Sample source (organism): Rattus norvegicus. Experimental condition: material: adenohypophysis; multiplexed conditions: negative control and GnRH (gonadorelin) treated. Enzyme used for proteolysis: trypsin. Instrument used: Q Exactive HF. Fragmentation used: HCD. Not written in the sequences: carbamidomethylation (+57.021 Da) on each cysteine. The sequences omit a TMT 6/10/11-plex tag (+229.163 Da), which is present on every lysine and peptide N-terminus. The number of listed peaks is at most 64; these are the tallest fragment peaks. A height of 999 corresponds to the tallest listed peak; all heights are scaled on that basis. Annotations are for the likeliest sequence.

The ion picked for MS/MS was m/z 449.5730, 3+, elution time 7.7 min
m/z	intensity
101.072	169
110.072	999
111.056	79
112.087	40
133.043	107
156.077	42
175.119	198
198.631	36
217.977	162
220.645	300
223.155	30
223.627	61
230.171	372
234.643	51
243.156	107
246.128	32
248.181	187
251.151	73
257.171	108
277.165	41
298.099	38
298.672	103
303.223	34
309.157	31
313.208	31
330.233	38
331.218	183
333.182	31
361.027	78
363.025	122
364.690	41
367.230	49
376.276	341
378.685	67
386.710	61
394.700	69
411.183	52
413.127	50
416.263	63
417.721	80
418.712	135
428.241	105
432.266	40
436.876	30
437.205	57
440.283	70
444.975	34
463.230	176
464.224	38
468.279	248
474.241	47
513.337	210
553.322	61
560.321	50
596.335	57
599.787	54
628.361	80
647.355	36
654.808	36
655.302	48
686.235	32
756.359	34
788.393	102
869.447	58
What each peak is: y1+ +R at 175.119, y3+ +LQ at 416.263, y4+ +H at 553.322, y4++ at 277.165, b1+ +T at 331.218, b2+ +T at 432.266, b3+ +Q at 560.321, b4+ +S at 647.355, a1+ at 303.223, parent-CH4SO+++ at 428.241, Imm-Q at 101.072, Imm-H at 110.072, Imm-R-NH3 at 112.087, tag ion at 230.171
Leading candidate: TTQSM[+15.9949]HLQR
Assignment confidence: firm, 99%
Modified residues: oxidation on M5
Monoisotopic mass: 1345.6975 Da
Error: -0.3 ppm
Probably co-isolated: THQCLHCDHK, charge 4, m/z 449.23; its peaks: y1+ at 376.276, b2+ at 468.279, y2+ at 513.337, b3+ at 596.335, y3+ at 628.361, y4+ at 788.393, b5+ at 869.447